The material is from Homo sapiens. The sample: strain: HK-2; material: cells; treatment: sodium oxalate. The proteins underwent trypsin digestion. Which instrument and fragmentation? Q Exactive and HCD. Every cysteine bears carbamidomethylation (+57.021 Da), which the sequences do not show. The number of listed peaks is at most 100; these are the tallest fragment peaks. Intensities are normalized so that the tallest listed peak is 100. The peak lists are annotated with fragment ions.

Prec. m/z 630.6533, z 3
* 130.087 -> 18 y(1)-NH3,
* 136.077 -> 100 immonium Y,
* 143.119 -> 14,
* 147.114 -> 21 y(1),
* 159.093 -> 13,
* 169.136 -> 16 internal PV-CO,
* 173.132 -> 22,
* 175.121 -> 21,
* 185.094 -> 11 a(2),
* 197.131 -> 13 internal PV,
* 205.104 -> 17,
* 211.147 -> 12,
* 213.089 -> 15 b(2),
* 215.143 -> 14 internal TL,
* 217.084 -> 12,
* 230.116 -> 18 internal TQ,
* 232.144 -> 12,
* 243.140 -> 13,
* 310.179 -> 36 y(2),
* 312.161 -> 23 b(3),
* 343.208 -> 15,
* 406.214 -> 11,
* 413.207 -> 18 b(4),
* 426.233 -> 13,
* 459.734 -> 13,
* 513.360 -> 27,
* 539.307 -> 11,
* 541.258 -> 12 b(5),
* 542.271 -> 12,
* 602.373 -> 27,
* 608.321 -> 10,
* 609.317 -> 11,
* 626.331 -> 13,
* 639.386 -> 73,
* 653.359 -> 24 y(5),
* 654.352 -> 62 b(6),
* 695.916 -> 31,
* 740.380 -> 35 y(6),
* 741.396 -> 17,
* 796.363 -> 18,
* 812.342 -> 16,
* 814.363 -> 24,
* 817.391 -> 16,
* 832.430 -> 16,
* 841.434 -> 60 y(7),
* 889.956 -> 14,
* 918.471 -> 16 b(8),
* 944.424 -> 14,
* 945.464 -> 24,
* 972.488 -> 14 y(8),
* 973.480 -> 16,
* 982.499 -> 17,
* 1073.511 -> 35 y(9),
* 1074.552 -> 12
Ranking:
* DPVTQLYTMTSTLEYK: 99%
Modifications: none
Chemical formula: C84H132N18O29S
Mass error: +13.3 ppm
Intensity explained: 48%
Bonds covered: 12 of 15
Observed mass: 1888.938 Da